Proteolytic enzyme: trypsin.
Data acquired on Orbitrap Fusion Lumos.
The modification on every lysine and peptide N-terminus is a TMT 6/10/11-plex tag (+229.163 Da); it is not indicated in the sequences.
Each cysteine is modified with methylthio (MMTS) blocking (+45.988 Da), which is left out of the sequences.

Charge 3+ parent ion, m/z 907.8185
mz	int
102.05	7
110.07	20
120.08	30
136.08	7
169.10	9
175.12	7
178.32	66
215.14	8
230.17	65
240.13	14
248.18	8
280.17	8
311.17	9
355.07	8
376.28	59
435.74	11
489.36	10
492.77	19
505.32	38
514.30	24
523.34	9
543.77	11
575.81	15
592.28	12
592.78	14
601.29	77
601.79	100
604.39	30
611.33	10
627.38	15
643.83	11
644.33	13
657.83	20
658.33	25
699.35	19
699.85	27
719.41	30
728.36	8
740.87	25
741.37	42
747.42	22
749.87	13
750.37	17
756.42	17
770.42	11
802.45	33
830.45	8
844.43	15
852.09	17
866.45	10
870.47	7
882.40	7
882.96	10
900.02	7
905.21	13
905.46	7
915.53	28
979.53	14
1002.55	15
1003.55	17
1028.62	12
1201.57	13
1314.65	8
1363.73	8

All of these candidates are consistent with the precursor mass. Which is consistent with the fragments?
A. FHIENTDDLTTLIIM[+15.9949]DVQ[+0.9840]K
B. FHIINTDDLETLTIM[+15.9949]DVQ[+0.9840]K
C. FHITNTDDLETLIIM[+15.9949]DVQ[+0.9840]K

A
The number of matched b and y ions is 16 for A, 8 for B and 9 for C.

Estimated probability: 0.99
Identified fragments: 102.05 (imm E); 110.07 (imm H); 120.08 (imm F); 215.14 (int(LT)); 230.17 (intact tag); 376.28 (y1); 435.74 (b5^2); 505.32 (y2); 514.30 (b2); 543.77 (b7^2); 592.28 (b8-18^2); 592.78 (b8-17^2); 601.29 (b8^2); 601.79 (b8^2 13C); 604.39 (y3); 627.38 (b3); 657.83 (b9^2); 658.33 (b9^2 13C); 699.35 (b10-18^2); 699.85 (b10-18^2 13C); 719.41 (y4); 749.87 (b11-18^2); 750.37 (b11-18^2 13C); 756.42 (b4); 802.45 (y5-64); 866.45 (y5); 870.47 (b5); 915.53 (y6-64); 979.53 (y6); 1028.62 (y7-64); 1201.57 (b8); 1314.65 (b9)